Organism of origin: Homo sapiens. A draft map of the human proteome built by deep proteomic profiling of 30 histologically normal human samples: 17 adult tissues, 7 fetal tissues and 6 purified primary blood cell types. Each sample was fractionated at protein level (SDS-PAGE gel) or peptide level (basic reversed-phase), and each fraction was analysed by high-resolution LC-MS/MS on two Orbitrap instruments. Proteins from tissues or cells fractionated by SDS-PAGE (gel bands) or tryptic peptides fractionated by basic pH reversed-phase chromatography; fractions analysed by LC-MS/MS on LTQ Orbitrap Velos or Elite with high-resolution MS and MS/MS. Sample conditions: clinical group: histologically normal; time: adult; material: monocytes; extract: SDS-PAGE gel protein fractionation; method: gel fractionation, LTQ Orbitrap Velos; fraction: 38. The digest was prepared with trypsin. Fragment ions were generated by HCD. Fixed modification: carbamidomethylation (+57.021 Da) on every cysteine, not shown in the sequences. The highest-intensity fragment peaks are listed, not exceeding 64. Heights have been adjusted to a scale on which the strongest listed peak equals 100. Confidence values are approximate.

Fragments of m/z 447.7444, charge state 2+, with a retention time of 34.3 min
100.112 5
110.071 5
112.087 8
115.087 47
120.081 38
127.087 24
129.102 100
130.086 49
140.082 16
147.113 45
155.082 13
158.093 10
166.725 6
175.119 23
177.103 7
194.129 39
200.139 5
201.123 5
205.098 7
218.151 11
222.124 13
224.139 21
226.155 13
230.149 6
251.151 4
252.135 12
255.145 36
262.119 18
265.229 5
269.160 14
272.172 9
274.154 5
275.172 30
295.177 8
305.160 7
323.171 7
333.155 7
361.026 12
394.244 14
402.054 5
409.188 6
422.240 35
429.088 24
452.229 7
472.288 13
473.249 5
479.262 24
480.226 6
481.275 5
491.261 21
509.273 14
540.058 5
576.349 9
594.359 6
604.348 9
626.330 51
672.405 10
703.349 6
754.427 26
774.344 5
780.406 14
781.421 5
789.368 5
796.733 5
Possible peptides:
- [+43.0058]-PKFGFGAK (very strong, 99%)
Mods: carbamylation on the N-terminus; Share of listed intensity explained: 48%; From protein: Neuroblast differentiation-associated protein AHNAK (AHNAK, Q09666); Protein positions: 4978-4985; Species: Homo sapiens; Measured neutral mass: 893.474 Da; Residues the ladder does not order: none
Peak annotations:
mz,ion
120.081,F immonium
129.102,y1-18
130.086,y1-17
147.113,y1
200.139,y2-18
201.123,y2-17
218.151,y2
251.151,b2-18
252.135,b2-17
262.119,internal GFG
269.160,b2
275.172,y3
333.155,internal GFGA
409.188,internal FGFG
422.240,y4
473.249,b4
479.262,y5
626.330,y6
754.427,y7